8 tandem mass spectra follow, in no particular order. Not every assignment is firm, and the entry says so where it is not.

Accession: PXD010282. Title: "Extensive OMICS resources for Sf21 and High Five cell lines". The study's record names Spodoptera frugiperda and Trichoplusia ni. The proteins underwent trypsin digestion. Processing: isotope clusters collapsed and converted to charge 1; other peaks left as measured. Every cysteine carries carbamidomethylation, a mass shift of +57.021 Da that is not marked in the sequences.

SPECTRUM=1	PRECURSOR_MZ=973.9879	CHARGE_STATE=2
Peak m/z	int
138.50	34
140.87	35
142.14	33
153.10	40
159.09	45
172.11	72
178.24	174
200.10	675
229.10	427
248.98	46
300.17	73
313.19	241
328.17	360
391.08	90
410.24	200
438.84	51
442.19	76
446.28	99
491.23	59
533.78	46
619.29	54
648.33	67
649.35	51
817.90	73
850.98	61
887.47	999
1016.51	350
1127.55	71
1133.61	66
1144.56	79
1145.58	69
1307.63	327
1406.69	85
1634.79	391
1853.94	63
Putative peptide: (+43.01)-GVLPMVYQEPAASDWLK - 0.85; alternatively anything else - 0.15
Intensity explained: 84%
Protein: Pyruvate kinase (LOC113500423, A0A7E5W8P4)
Observed mass: 1945.961 Da
Peak identities:
| m/z | ion |
|---|---|
| 446.28 | y3 |
| 648.33 | y5 |
| 887.47 | y8 |
| 1016.51 | y9 |
| 1144.56 | y10 |
| 1307.63 | y11 |
| 1406.69 | y12 |
| 1634.79 | y14 |
| 817.90 | y14++ |
| 200.10 | b2 |
| 313.19 | b3 |
| 410.24 | b4 |
| 1127.55 | y10-NH3 |
| 172.11 | a2 |
| 229.10 | int PM |
| 300.17 | int WL |
| 328.17 | int PMV |
| 442.19 | int PAASD |
| 491.23 | int PMVY |
| 159.09 | imm. W |

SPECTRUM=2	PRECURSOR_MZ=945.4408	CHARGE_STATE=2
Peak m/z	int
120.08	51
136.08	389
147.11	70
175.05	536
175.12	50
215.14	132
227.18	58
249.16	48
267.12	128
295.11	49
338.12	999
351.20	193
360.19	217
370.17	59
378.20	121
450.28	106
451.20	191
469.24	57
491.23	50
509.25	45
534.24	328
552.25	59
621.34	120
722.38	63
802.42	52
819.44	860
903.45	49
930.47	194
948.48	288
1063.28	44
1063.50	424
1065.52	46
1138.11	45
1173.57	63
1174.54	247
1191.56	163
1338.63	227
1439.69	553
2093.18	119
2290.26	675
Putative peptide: (+43.01)-MYITFQDEPTGNVGFK - 0.90
Intensity explained: 77%
Observed mass: 1888.867 Da
Peak identities:
| m/z | ion |
|---|---|
| 147.11 | y1 |
| 351.20 | y3 |
| 621.34 | y6 |
| 722.38 | y7 |
| 819.44 | y8 |
| 948.48 | y9 |
| 1063.50 | y10 |
| 1191.56 | y11 |
| 1338.63 | y12 |
| 1439.69 | y13 |
| 175.05 | b1 |
| 338.12 | b2 |
| 451.20 | b3 |
| 552.25 | b4 |
| 802.42 | y8-NH3 |
| 930.47 | y9-H2O |
| 1173.57 | y11-H2O |
| 1174.54 | y11-NH3 |
| 534.24 | b4-H2O |
| 215.14 | int IT |
| 370.17 | int PTGN |
| 469.24 | int PTGNV |
| 120.08 | imm. F |
| 136.08 | imm. Y |

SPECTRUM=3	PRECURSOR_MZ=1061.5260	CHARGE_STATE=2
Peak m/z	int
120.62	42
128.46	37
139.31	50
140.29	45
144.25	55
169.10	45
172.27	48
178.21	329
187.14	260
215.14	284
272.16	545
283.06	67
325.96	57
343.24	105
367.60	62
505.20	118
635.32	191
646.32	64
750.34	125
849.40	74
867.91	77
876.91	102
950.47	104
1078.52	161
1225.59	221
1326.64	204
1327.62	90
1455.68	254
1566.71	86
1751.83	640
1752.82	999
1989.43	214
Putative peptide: TLGVPAQETFQTVDLW(+31.99)ER - 0.85; alternatively anything else - 0.15
Intensity explained: 75%
Observed mass: 2121.037 Da
Peak identities:
| m/z | ion |
|---|---|
| 635.32 | y4 |
| 750.34 | y5 |
| 950.47 | y7 |
| 1078.52 | y8 |
| 1225.59 | y9 |
| 1326.64 | y10 |
| 1455.68 | y11 |
| 1751.83 | y14 |
| 215.14 | b2 |
| 272.16 | b3 |
| 505.20 | y3-NH3 |
| 1566.71 | y12-NH3 |
| 867.91 | y14-NH3++ |
| 187.14 | a2 |
| 169.10 | int PA |
| 1752.82 | y14 isotope |

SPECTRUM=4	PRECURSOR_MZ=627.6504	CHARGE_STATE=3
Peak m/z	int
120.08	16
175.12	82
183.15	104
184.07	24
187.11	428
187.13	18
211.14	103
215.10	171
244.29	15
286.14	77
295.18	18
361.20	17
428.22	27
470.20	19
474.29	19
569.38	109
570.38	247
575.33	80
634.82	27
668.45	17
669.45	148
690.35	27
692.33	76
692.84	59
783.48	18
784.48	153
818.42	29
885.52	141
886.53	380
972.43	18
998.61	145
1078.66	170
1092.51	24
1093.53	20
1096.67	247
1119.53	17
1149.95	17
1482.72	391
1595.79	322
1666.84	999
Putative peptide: DVALVDTVVEQDTLWR + a sodium ion in place of a proton (+21.982 Da) (site open) - 0.90
Observed mass: 1879.929 Da
Peak identities:
| m/z | ion |
|---|---|
| 175.12 | y1 |
| 361.20 | y2 |
| 474.29 | y3 |
| 575.33 | y4 |
| 690.35 | y5 |
| 818.42 | y6 |
| 634.82 | y10++ |
| 692.33 | y11++ |
| 1482.72 | y12 |
| 1595.79 | y13 |
| 1666.84 | y14 |
| 215.10 | b2 |
| 286.14 | b3 |
| 187.11 | a2 |

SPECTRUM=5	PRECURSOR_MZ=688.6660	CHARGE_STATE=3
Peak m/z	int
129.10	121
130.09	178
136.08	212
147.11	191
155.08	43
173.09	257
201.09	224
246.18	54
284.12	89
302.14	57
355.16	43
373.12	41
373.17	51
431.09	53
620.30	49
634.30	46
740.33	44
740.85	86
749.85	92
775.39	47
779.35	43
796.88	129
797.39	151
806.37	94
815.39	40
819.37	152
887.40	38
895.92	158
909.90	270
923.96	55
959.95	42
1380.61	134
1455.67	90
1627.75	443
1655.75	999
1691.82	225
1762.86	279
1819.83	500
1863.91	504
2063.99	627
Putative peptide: AETAVLVGVPYEASTEYVK + a calcium ion in place of two protons (+37.947 Da) (site open) - 0.90
Observed mass: 2062.976 Da
Peak identities:
| m/z | ion |
|---|---|
| 147.11 | y1 |
| 246.18 | y2 |
| 1380.61 | y12 |
| 740.33 | y13++ |
| 796.88 | y14++ |
| 1691.82 | y15 |
| 1762.86 | y16 |
| 1863.91 | y17 |
| 201.09 | b2 |
| 302.14 | b3 |
| 373.17 | b4 |
| 1655.75 | b16 |
| 129.10 | y1-H2O |
| 130.09 | y1-NH3 |
| 923.96 | y17-NH3++ |
| 284.12 | b3-H2O |
| 355.16 | b4-H2O |
| 173.09 | a2 |
| 1627.75 | a16 |
| 2063.99 | precursor |
| 136.08 | imm. Y |
| 797.39 | y14++ isotope |

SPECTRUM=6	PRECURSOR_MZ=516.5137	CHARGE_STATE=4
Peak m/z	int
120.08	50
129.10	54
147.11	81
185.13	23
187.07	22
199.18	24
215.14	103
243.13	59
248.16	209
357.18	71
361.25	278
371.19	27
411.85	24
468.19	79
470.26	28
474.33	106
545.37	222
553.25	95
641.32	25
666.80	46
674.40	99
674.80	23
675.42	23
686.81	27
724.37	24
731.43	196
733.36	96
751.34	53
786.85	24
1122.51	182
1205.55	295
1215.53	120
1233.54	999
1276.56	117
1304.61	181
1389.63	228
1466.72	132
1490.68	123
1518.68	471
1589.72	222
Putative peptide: LENLQPSDLGQVGEAIITK with a calcium ion in place of two protons (+37.947 Da) (unlocalised) - 0.90
Observed mass: 2062.026 Da
Peak identities:
| m/z | ion |
|---|---|
| 147.11 | y1 |
| 248.16 | y2 |
| 361.25 | y3 |
| 474.33 | y4 |
| 545.37 | y5 |
| 674.40 | y6 |
| 731.43 | y7 |
| 641.32 | y12++ |
| 733.36 | y14++ |
| 243.13 | b2 |
| 357.18 | b3 |
| 470.26 | b4 |
| 1233.54 | b11 |
| 1389.63 | b13 |
| 1518.68 | b14 |
| 1589.72 | b15 |
| 129.10 | y1-H2O |
| 724.37 | y14-H2O++ |
| 1215.53 | b11-H2O |
| 215.14 | a2 |
| 1205.55 | a11 |
| 1490.68 | a14 |
| 185.13 | int AI |
| 187.07 | int GE |
| 371.19 | int GEAI |

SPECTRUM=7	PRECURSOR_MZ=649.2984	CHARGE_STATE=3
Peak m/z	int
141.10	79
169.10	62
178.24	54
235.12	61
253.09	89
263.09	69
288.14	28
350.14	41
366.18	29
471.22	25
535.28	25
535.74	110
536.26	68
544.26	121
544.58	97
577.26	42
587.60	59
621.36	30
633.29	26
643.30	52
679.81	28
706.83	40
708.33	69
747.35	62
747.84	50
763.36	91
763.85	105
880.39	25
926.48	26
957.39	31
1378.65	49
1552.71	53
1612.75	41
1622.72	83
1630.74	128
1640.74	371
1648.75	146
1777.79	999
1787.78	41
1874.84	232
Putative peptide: no reliable match
Observed mass: 1944.873 Da

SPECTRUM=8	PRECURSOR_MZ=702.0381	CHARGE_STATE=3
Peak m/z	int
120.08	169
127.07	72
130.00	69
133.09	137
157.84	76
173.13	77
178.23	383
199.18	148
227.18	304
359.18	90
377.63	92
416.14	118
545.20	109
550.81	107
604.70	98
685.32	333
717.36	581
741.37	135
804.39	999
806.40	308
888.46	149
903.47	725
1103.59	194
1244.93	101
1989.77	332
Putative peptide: LLVN(+0.98)GQDFISLVSPDNMLK - 0.85; alternatively anything else - 0.15
Intensity explained: 61%
Protein: Maternal protein tudor-like isoform X1 (LOC113498000, A0A7E5VZE7)
Observed mass: 2103.092 Da
Peak identities:
| m/z | ion |
|---|---|
| 717.36 | y6 |
| 359.18 | y6++ |
| 804.39 | y7 |
| 903.47 | y8 |
| 1103.59 | y10 |
| 227.18 | b2 |
| 741.37 | b7 |
| 888.46 | b8 |
| 199.18 | a2 |
| 416.14 | int N(+0.98)GQD |
| 120.08 | imm. F |